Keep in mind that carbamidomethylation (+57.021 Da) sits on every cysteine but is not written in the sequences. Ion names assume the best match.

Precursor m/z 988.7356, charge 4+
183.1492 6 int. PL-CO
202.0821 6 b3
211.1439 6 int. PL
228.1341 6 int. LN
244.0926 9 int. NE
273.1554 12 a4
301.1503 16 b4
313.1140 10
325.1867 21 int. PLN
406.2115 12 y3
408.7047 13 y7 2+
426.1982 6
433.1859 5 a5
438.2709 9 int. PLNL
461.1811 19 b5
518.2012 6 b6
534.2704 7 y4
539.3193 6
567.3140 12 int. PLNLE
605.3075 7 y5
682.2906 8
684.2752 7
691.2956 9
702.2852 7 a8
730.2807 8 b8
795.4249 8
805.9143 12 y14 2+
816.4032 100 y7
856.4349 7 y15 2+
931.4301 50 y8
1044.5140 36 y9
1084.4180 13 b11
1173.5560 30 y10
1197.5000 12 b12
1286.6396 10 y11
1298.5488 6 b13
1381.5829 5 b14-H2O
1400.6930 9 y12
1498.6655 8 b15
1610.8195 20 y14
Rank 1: SGGVCGPS[Formyl]PPCITTVSVNESLLTPLNLEIDPNAQCVK, 0.60 or none of these, 0.40

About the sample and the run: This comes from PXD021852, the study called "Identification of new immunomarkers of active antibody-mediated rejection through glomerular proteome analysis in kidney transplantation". The sample derives from Homo sapiens. Conditions of this sample: material: laser-microdissected glomeruli from FFPE kidney allograft biopsy. The proteins had been digested by trypsin. The measurements were made on Orbitrap Fusion Lumos.